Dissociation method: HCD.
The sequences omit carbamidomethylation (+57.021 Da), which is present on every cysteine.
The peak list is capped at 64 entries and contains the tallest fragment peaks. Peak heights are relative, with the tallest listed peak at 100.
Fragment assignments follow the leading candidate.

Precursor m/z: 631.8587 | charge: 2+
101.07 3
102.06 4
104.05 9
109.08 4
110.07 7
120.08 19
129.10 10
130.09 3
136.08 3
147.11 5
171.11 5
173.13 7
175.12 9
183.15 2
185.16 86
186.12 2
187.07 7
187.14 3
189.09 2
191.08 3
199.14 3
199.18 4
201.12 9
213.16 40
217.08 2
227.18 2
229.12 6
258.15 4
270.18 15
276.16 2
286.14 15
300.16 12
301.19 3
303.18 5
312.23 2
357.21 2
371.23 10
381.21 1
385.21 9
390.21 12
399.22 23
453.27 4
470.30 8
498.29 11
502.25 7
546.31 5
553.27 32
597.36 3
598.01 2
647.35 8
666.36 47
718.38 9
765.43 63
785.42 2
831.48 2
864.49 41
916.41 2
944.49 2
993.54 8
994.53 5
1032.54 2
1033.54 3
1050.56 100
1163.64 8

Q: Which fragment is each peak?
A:
mz,ion
175.12,y1 +R
303.18,y3 +GA
390.21,y4 +S
553.27,y5 +Y
666.36,y6 +L
765.43,y7 +V
864.49,y8 +V
993.54,y9 +E
1050.56,y10 +G
1163.64,y11 +L
213.16,b2 +VL
270.18,b3 +G
399.22,b4 +E
498.29,b5 +V
597.36,b6 +V
1032.54,y10-H2O
1033.54,y10-NH3
381.21,b4-H2O
185.16,a2
371.23,a4
470.30,a5
171.11,internal-LG
187.07,internal-GE
199.14,internal-VV
201.12,internal-EV-CO
229.12,internal-EV
286.14,internal-GEV
300.16,internal-LGE
312.23,internal-VVL
385.21,internal-GEVV
102.06,immonium E
136.08,immonium Y

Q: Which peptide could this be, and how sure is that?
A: VLGEVVLYSGAR 99%

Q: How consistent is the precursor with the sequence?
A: With a calculated m/z of 631.8588, the error comes to -0.2 ppm.